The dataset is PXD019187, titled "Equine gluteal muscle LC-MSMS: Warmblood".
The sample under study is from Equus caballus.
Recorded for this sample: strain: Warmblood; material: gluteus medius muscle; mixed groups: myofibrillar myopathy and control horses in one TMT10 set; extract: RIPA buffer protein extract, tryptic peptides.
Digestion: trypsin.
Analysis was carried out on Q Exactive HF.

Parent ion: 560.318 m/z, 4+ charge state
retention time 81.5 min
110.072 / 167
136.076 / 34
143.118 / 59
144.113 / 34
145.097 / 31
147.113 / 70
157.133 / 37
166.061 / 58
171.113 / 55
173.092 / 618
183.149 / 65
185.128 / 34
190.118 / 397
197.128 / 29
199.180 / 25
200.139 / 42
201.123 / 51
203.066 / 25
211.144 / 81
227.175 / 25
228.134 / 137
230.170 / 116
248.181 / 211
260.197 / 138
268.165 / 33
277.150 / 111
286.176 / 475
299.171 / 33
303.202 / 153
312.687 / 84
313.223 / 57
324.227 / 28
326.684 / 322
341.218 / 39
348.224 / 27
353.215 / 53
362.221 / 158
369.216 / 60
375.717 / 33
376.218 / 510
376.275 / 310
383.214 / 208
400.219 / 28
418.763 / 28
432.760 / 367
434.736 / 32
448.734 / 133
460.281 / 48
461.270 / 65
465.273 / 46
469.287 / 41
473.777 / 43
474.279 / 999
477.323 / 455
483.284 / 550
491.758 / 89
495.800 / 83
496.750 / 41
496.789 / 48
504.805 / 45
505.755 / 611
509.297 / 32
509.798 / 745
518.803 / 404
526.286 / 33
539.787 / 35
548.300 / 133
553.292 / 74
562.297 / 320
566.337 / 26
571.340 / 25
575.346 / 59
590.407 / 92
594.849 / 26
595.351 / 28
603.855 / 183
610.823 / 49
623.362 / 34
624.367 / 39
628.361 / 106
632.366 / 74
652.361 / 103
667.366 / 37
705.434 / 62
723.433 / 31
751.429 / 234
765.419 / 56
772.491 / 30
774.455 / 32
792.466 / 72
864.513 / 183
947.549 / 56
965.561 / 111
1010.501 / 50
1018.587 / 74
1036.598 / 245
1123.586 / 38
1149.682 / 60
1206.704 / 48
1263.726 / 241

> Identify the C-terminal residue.
The residue is lysine (K).

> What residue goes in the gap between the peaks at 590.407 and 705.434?
A gap of 115.027 fits aspartate (D), residue mass 115.027.

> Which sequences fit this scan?
[TMT6plex]-NGGLGHMNIPLLSDLTK[TMT6plex], probability 99%

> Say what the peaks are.
* 110.072 = Imm-H
* 228.134 = internal-GGL
* 230.170 = cleaved tag
* 324.227 = internal-IPL
* 376.275 = y1+
* 383.214 = b6++
* 448.734 = b7++
* 477.323 = y2+
* 496.750 = b8-H2O++
* 505.755 = b8++
* 526.286 = internal-PLLSD
* 553.292 = b9-H2O++
* 562.297 = b9++
* 571.340 = b4+
* 590.407 = y3+
* 610.823 = b10++
* 628.361 = b5+
* 667.366 = b11++
* 705.434 = y4+
* 765.419 = b6+
* 774.455 = y5-H2O+
* 792.466 = y5+
* 1010.501 = b8+
* 1123.586 = b9+